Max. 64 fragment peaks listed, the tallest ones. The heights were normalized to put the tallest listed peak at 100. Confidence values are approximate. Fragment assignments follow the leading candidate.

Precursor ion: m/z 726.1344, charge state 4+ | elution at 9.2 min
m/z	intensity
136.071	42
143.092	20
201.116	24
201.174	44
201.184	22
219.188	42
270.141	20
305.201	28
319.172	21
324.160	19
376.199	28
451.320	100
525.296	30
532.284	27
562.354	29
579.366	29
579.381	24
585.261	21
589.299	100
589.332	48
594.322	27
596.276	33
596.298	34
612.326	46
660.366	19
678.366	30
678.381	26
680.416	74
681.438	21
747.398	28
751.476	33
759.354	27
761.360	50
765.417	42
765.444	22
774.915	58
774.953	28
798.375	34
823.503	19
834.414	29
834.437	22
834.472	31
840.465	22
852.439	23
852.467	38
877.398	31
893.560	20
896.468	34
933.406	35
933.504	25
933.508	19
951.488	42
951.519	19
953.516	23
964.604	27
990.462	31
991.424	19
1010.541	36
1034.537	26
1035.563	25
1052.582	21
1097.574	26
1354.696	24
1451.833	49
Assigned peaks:
451.320  y1 +K(itraq8)
579.381  y2 +Q
680.416  y3 +T
751.476  y4 +A
1354.696  y11
774.915  y13 2+ +PP
678.366  b4
765.417  b5 +S
852.439  b6 +S
951.519  b7 +V
562.354  y2-NH3
589.332  b3-H2O
660.366  b4-H2O
747.398  b5-H2O
834.437  b6-H2O
933.504  b7-H2O
1034.537  b8-H2O
Candidates:
#1 (itraq8)-SQSASSVTVDSPPESSSAAAATQK(itraq8) - good, 90%
Chemical formula: C106[13C]14H201N33[15N]2O47; Calculated mass: 2900.4824 Da; Explained intensity: 30%; Source protein: dihydroxy-acid dehydratase (Ahy_A04g021271, A0A445DJW8); Location: 27-50; Taxon: Arachis hypogaea; Observed mass: 2900.508 Da; Order taken from the database: S1-A4, T8-S11, E14-A20

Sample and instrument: The sample material stems from Arachis hypogaea. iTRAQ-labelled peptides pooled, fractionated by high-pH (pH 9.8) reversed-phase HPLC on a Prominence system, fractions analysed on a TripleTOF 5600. Experimental condition: run type: fraction series; material: shell; extract: high-pH reversed-phase peptide fraction; itraq channels: mixed treatment conditions. Digestion: trypsin. The mass spectrometer was TripleTOF 5600.